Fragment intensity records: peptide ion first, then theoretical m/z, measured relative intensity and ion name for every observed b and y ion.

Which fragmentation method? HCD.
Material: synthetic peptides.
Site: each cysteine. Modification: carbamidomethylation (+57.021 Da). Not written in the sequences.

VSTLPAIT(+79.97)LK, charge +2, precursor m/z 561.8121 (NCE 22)
722.385 | 100 = y6,
936.517 | 23 = y8,
361.696 | 15 = y6 2+,
401.239 | 14 = b4,
187.108 | 13 = b2,
1023.549 | 12 = y9,
288.155 | 10 = b3,
835.469 | 9 = y7,
441.211 | 4 = y3,
468.762 | 3 = y8 2+,
512.278 | 3 = y9 2+,
418.238 | 2 = y7 2+,
147.113 | 1 = y1,
260.197 | 1 = y2,
554.295 | 1 = y4,
625.332 | 1 = y5

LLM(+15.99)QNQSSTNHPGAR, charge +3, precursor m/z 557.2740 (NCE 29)
722.323 | 100 = y13 2+,
400.230 | 46 = y4,
648.806 | 39 = y12 2+,
584.776 | 33 = y11 2+,
227.175 | 23 = b2,
463.726 | 15 = y9 2+,
778.865 | 12 = y14 2+,
374.211 | 10 = b3,
527.755 | 10 = y10 2+,
537.289 | 9 = y5,
926.444 | 9 = y9,
420.210 | 8 = y8 2+,
839.412 | 7 = y8,
651.332 | 6 = y6,
376.694 | 5 = y7 2+,
752.380 | 5 = y7,
175.119 | 3 = y1,
303.178 | 3 = y3,
1054.502 | 3 = y10,
1168.545 | 3 = y11,
269.148 | 2 = y5 2+,
616.312 | 2 = b5,
326.170 | 1 = y6 2+,
502.269 | 1 = b4,
635.796 | 1 = b11 2+

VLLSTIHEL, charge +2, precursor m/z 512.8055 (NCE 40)
398.203 | 100 = y3,
213.160 | 60 = b2,
699.367 | 29 = y6,
812.451 | 19 = y7,
511.287 | 7 = y4,
612.335 | 7 = y5,
925.535 | 4 = y8,
132.102 | 3 = y1,
261.145 | 2 = y2

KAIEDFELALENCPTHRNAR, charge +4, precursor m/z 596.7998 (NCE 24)
684.333 | 100 = y11 2+,
627.791 | 92 = y10 2+,
719.852 | 77 = y12 2+,
833.404 | 48 = b7,
563.270 | 45 = y9 2+,
776.394 | 29 = y13 2+,
946.488 | 22 = b8,
1017.525 | 21 = b9,
456.558 | 20 = y11 3+,
704.361 | 13 = b6,
480.237 | 11 = y12 3+,
509.266 | 11 = b9 2+,
473.748 | 9 = b8 2+,
557.293 | 9 = b5,
506.249 | 8 = y8 2+,
517.932 | 8 = y13 3+,
417.206 | 7 = b7 2+,
426.233 | 5 = y7 2+,
418.863 | 3 = y10 3+,
840.915 | 3 = y14 2+,
175.119 | 2 = y1,
313.223 | 2 = b3,
375.849 | 2 = y9 3+,
442.266 | 2 = b4,
565.808 | 2 = b10 2+,
1130.609 | 2 = b10,
752.699 | 1 = y19 3+

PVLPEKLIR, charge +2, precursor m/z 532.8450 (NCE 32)
755.477 | 100 = y6,
197.128 | 70 = b2,
868.561 | 33 = y7,
434.784 | 27 = y7 2+,
378.242 | 21 = y6 2+,
310.213 | 18 = b3,
529.382 | 7 = y4,
967.630 | 7 = y8,
175.119 | 5 = y1,
658.425 | 5 = y5,
401.287 | 2 = y3,
484.319 | 2 = y8 2+

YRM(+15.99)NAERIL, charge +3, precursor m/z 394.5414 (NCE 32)
530.330 | 100 = y4,
401.287 | 45 = y3,
581.250 | 36 = b4,
320.172 | 31 = b2,
601.367 | 29 = y5,
467.207 | 24 = b3,
132.102 | 17 = y1,
509.777 | 8 = y8 2+,
234.107 | 6 = b3 2+,
715.410 | 5 = y6,
245.186 | 4 = y2,
291.129 | 4 = b4 2+,
652.287 | 3 = b5

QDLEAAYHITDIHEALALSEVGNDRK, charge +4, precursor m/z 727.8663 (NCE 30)
589.305 | 100 = y5,
904.448 | 62 = y8,
688.374 | 52 = y6,
934.479 | 38 = y17 2+,
244.093 | 32 = b2,
551.297 | 32 = y15 3+,
808.415 | 30 = y22 3+,
817.416 | 30 = y7,
706.703 | 27 = y19 3+,
851.430 | 27 = y23 3+,
1017.532 | 27 = y9,
1088.569 | 27 = y10,
303.214 | 25 = y2,
344.690 | 25 = y6 2+,
701.370 | 22 = y13 2+,
991.021 | 22 = y18 2+,
889.124 | 20 = y24 3+,
452.728 | 18 = y8 2+,
769.900 | 18 = y14 2+,
784.736 | 18 = y21 3+,
826.442 | 18 = y15 2+,
357.177 | 15 = b3,
761.057 | 15 = y20 3+,
927.466 | 15 = y25 3+,
946.463 | 15 = b17 2+,
513.602 | 12 = y14 3+,
532.284 | 12 = y4,
883.955 | 12 = y16 2+,
147.113 | 10 = y1,
509.270 | 10 = y9 2+,
601.330 | 10 = y11 2+,
636.849 | 10 = y12 2+,
1201.654 | 10 = y11,
295.156 | 8 = y5 2+,
409.212 | 8 = y7 2+,
631.311 | 8 = b17 3+,
910.944 | 8 = b16 2+,
1059.551 | 8 = y19 2+,
623.322 | 5 = y17 3+,
418.241 | 2 = y3,
544.788 | 2 = y10 2+,
569.937 | 2 = b15 3+,
661.016 | 2 = y18 3+,
854.402 | 2 = b15 2+,
1272.691 | 2 = y12